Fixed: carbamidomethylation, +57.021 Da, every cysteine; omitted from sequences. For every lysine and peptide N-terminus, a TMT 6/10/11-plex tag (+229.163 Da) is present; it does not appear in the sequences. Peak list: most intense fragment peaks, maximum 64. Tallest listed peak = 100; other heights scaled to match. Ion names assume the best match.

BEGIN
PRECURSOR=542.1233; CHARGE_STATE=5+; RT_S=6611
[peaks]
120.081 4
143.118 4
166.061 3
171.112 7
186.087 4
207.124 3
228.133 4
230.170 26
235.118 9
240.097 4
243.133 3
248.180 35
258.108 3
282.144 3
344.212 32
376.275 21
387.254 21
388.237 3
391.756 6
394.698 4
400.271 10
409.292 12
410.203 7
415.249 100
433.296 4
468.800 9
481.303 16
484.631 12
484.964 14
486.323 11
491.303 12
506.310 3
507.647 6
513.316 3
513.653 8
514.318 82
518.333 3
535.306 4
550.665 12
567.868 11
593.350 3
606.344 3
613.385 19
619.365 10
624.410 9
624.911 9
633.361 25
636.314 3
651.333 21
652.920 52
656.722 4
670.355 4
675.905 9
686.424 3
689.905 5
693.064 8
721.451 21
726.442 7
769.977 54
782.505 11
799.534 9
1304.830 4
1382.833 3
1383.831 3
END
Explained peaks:
376.28	y1 +K
433.30	y2 +G
799.53	y5 +PLR
400.27	y5^2+
468.80	y6^2+ +H
518.33	y7^2+ +V
567.87	y8^2+ +V
624.41	y9^2+ +L
1304.83	y10 +G
652.92	y10^2+
721.45	y11^2+ +H
481.30	y11^3+
769.98	y12^2+ +P
513.65	y12^3+
344.21	b1 +N
415.25	b2 +A
514.32	b3 +V
613.39	b4 +V
782.51	y5-NH3
391.76	y5-NH3^2+
387.25	a2
486.32	a3
143.12	internal AV-CO
171.11	internal AV
186.09	internal QG
207.12	internal PH-CO
228.13	internal VQ
235.12	internal PH
240.10	internal EQ-H2O
243.13	internal LE
258.11	internal EQ
230.17	cleaved tag
624.91	y9^2+ isotope
Sequence: NAVVQGLEQPHGLVVHPLRGK [0.99]
Theoretical neutral mass: 2705.5859 Da
Precursor mass error: -2.1 ppm
Matched intensity: 70%
Protein match: Prolow-density lipoprotein receptor-related protein 1 (LRP1, Q07954)
Location: 1695-1715
Residues whose order the peaks leave open: Q5-Q9, P17-R19

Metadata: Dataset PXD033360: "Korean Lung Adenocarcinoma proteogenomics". This one is from Homo sapiens. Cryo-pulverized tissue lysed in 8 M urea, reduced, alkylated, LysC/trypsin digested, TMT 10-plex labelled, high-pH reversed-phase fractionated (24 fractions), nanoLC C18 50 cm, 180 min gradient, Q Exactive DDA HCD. Sample conditions: material: lung tissue; clinical group: never-smoker lung adenocarcinoma without EGFR or ALK alteration; extract: tryptic peptides, high-pH reversed-phase fraction, global proteome; fraction: 12. Proteins were digested with trypsin. Spectra from Q Exactive, fragmentation method HCD.